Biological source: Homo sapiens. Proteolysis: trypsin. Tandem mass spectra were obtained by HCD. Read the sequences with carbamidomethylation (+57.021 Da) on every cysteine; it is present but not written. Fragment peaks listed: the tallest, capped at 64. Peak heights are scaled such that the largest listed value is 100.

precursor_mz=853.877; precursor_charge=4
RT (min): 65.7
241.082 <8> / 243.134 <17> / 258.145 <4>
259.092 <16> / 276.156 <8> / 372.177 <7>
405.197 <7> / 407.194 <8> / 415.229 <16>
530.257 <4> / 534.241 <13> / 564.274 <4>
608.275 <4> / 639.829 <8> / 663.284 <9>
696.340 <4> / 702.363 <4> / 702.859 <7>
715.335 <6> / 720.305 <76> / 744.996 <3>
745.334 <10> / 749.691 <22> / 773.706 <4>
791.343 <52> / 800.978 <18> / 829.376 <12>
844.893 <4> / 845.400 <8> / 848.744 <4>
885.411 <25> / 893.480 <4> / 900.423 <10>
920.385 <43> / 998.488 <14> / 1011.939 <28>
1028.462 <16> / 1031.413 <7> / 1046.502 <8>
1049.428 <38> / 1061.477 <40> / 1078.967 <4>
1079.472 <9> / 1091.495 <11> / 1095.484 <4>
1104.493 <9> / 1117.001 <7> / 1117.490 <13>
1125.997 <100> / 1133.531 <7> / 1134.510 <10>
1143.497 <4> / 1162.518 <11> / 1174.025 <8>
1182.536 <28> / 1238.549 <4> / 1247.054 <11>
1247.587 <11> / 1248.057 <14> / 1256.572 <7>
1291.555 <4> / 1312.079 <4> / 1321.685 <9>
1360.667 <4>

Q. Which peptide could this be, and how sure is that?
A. [+43.0058]-VAQREEELEETGNQHNDVEIEEAGEEEEK [99%]

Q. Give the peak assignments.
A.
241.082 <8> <int. EE-H2O> / 243.134 <17> <int. EL> / 258.145 <4> <y2-H2O>
259.092 <16> <int. EE> / 276.156 <8> <y2> / 372.177 <7> <int. EEL>
405.197 <7> <y3> / 407.194 <8> <?> / 415.229 <16> <?>
530.257 <4> <?> / 534.241 <13> <y4> / 564.274 <4> <b9++>
608.275 <4> <?> / 639.829 <8> <?> / 663.284 <9> <y5>
696.340 <4> <?> / 702.363 <4> <?> / 702.859 <7> <?>
715.335 <6> <?> / 720.305 <76> <y6> / 744.996 <3> <?>
745.334 <10> <?> / 749.691 <22> <?> / 773.706 <4> <?>
791.343 <52> <y7> / 800.978 <18> <?> / 829.376 <12> <?>
844.893 <4> <?> / 845.400 <8> <?> / 848.744 <4> <?>
885.411 <25> <b7> / 893.480 <4> <?> / 900.423 <10> <?>
920.385 <43> <y8> / 998.488 <14> <b8> / 1011.939 <28> <b17++>
1028.462 <16> <?> / 1031.413 <7> <y9-H2O> / 1046.502 <8> <?>
1049.428 <38> <y9> / 1061.477 <40> <b18++> / 1078.967 <4> <y19++>
1079.472 <9> <?> / 1091.495 <11> <?> / 1095.484 <4> <?>
1104.493 <9> <?> / 1117.001 <7> <b19-H2O++> / 1117.490 <13> <b19-NH3++>
1125.997 <100> <b19++> / 1133.531 <7> <?> / 1134.510 <10> <?>
1143.497 <4> <y20++> / 1162.518 <11> <y10> / 1174.025 <8> <b20-NH3++>
1182.536 <28> <b20++> / 1238.549 <4> <b10-H2O> / 1247.054 <11> <b21++>
1247.587 <11> <?> / 1248.057 <14> <?> / 1256.572 <7> <b10>
1291.555 <4> <y11> / 1312.079 <4> <?> / 1321.685 <9> <?>
1360.667 <4> <?>

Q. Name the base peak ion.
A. You are looking at b19++ at m/z 1125.997, which corresponds to the first 19 residues (VAQREEELEETGNQHNDVE), charge 2+.

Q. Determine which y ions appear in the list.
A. y2, y3, y4, y5, y6, y7, y8, y9, y10, y11, y19 and y20.

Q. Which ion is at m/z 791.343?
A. m/z 791.343 is due to y7, that is, the last 7 residues (AGEEEEK), charge 1+.